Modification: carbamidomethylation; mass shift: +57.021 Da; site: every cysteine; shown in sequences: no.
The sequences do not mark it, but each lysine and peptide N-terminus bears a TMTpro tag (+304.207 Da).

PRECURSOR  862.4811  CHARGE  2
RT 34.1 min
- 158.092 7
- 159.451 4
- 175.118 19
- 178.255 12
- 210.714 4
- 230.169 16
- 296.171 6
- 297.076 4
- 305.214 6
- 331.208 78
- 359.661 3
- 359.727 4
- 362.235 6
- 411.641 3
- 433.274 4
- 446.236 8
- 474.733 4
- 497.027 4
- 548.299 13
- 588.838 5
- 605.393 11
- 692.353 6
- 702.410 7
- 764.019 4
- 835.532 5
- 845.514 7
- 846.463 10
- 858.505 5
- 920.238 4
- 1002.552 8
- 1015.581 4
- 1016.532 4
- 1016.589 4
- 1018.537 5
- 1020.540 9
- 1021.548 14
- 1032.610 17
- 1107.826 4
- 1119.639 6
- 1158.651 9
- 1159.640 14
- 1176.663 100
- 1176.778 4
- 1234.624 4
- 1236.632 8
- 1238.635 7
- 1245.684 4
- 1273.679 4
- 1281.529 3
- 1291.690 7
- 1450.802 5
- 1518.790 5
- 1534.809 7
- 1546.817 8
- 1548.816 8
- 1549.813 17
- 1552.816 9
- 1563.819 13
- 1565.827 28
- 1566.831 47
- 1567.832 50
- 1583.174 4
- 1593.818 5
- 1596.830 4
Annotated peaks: y_1 175.118, y_3 331.208, y_4 446.236, y_7 1032.610, y_8 1119.639, y_9 1176.663, y_9(2+) 588.838, y_10 1291.690, b_1 362.235, b_2 433.274, b_3 548.299, b_5 692.353, y_1-NH3 158.092, y_7-NH3 1015.581, y_9-H2O 1158.651, y_9-NH3 1159.640, y_10-H2O 1273.679, int(PGKD) 702.410, int(PGKDGV) 858.505, whole tag 305.214, y_7-NH3 M+1 1016.589
Peptide call: GADGSPGKDGVR, 0.99
Formula: C60[13C]14H124N18[15N]4O24; Calculated monoisotopic mass: 1722.9510 Da; Precursor error: -1.9 ppm; Bond coverage: 8 of 11; From protein: Collagen alpha-1(I) chain (COL1A1, P02452); Protein's organism: Homo sapiens; Observed mass: 1722.948 Da; Order not shown by the fragments: P6-K8, G10-V11

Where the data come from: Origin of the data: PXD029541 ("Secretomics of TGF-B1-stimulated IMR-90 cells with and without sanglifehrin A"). Source organism: Homo sapiens. Recorded for this sample: strain: IMR-90; material: lung fibroblast culture supernatant (secretome); method: TMT multiplexed, Orbitrap Fusion Lumos; extract: tryptic peptides. For digestion, trypsin was used.